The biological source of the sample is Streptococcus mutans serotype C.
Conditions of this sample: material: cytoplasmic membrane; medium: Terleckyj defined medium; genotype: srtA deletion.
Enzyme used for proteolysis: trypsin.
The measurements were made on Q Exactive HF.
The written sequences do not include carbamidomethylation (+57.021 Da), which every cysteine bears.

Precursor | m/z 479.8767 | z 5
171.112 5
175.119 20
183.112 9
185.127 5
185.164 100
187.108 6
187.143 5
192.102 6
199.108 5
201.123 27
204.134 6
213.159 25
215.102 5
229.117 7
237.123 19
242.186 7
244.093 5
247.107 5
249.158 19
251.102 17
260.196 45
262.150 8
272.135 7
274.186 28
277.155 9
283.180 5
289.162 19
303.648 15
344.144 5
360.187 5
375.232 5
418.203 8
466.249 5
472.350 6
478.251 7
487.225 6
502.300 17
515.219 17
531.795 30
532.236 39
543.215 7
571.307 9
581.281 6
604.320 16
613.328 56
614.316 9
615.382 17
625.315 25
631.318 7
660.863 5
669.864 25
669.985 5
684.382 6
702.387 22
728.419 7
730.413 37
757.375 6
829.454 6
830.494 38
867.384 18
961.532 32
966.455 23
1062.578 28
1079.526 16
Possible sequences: {"TPTKPKETILSIKDLVVNENR": "90%"}
Theoretical neutral mass: 2394.3482 Da; Precursor error: -0.5 ppm; Explained intensity: 9%; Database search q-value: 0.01; Neutral mass: 2394.347 Da
Labelled peaks: 171.112 -> a2 | 175.119 -> y1 | 199.108 -> b2 | 272.135 -> y2-NH3 | 289.162 -> y2 | 418.203 -> y3 | 515.219 -> y4-NH3 | 631.318 -> y5
Further peaks fit a co-eluting peptide: VLYTMKDDLVLK (3+), giving 213.159 -> b2 | 260.196 -> y2 | 472.350 -> y4 | 830.494 -> y7 | 961.532 -> y8 | 966.455 -> b8